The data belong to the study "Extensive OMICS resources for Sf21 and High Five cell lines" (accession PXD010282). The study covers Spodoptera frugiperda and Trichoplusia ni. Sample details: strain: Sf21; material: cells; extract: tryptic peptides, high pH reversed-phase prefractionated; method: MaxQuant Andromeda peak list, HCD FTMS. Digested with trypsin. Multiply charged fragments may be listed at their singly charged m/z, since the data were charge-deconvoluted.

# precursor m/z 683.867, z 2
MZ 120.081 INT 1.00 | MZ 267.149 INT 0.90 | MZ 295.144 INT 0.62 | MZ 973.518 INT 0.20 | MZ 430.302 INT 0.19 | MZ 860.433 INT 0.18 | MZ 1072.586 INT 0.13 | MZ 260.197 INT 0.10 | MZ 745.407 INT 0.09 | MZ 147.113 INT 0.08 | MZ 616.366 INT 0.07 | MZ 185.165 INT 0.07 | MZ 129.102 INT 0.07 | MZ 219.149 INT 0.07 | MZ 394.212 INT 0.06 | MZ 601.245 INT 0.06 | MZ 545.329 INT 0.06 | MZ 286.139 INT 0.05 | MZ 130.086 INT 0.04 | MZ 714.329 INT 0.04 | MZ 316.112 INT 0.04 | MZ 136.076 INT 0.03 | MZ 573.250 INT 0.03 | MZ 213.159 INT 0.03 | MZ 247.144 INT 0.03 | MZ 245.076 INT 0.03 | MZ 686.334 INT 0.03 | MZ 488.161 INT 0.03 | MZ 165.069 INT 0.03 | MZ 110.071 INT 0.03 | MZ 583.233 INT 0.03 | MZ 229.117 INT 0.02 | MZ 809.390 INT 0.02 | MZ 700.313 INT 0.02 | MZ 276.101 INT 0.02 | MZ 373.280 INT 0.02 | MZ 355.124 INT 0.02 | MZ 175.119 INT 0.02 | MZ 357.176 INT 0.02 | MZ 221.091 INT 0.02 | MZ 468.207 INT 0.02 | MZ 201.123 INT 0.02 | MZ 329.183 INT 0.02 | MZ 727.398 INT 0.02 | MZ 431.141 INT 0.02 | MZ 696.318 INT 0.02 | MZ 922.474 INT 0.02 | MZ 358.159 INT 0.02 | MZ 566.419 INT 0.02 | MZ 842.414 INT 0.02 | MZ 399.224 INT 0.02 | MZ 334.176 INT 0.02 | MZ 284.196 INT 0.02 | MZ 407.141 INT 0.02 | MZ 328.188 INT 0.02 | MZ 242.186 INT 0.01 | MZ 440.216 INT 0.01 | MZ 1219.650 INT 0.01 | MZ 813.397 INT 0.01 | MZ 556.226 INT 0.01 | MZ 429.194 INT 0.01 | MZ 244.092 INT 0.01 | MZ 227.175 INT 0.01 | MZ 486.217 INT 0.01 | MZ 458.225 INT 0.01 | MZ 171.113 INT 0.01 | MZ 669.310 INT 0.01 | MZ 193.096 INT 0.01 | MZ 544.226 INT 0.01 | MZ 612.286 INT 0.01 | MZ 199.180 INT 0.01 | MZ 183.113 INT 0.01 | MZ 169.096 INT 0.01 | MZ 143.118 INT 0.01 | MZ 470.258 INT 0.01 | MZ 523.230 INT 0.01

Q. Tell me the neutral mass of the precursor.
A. M = (m/z − 1.00728) × 2 = 1365.719 Da.

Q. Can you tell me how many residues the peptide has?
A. 12 residues in total.

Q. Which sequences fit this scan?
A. FFVLDEADGLLK
Match probability: 99%

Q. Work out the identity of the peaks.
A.
m/z 120.081: imm(F)
m/z 129.102: y1-H2O
m/z 130.086: y1-NH3
m/z 143.118: internal GL-CO
m/z 147.113: y1
m/z 171.113: internal GL
m/z 185.165: internal VL-CO
m/z 199.180: internal LL-CO
m/z 201.123: internal LD-CO
m/z 213.159: internal VL
m/z 219.149: internal FV-CO
m/z 227.175: internal LL
m/z 229.117: internal LD
m/z 242.186: y2-H2O
m/z 244.092: internal ADG
m/z 245.076: internal DE
m/z 247.144: internal FV
m/z 260.197: y2
m/z 267.149: a2
m/z 284.196: internal GLL
m/z 286.139: internal DGL
m/z 295.144: b2
m/z 316.112: internal DEA
m/z 328.188: internal VLD
m/z 357.176: internal ADGL
m/z 358.159: internal LDE
m/z 373.280: y3
m/z 394.212: b3
m/z 399.224: internal DGLL
m/z 429.194: internal LDEA
m/z 430.302: y4
m/z 431.141: internal DEAD
m/z 545.329: y5
m/z 616.366: y6
m/z 727.398: y7-H2O
m/z 745.407: y7
m/z 860.433: y8
m/z 973.518: y9
m/z 1072.586: y10
m/z 1219.650: y11

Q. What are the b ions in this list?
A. b2 and b3.

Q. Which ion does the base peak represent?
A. The ion observed at m/z 120.081 is imm(F). It represents the immonium ion of phenylalanine.